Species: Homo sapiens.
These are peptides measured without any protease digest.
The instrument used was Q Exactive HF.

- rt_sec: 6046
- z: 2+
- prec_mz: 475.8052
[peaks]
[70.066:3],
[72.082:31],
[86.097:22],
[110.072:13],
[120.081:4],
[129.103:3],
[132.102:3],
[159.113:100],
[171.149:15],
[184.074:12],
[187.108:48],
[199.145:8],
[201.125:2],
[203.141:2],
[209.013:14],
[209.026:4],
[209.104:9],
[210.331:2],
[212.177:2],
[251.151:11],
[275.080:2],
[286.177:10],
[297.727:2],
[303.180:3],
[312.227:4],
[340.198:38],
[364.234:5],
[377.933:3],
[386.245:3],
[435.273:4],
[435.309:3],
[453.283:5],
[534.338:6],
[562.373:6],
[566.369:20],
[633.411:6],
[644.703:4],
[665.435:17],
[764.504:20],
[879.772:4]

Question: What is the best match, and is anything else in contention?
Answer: SVVVLLHAL
P(correct): 0.99
Lower-ranked matches: n/a

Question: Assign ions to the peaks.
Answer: 72.082 V immonium, 86.097 L/I immonium, 110.072 H immonium, 132.102 y1, 159.113 a2, 171.149 internal VV-CO, 187.108 b2, 199.145 internal VV, 203.141 y2, 209.104 internal HA, 251.151 internal LH, 286.177 b3, 312.227 internal VVL, 340.198 y3, 364.234 internal LLH, 435.273 y4-H2O, 453.283 y4, 566.369 y5, 665.435 y6, 764.504 y7

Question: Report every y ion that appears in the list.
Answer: y1, y2, y3, y4, y5, y6 and y7.

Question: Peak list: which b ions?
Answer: b2 and b3.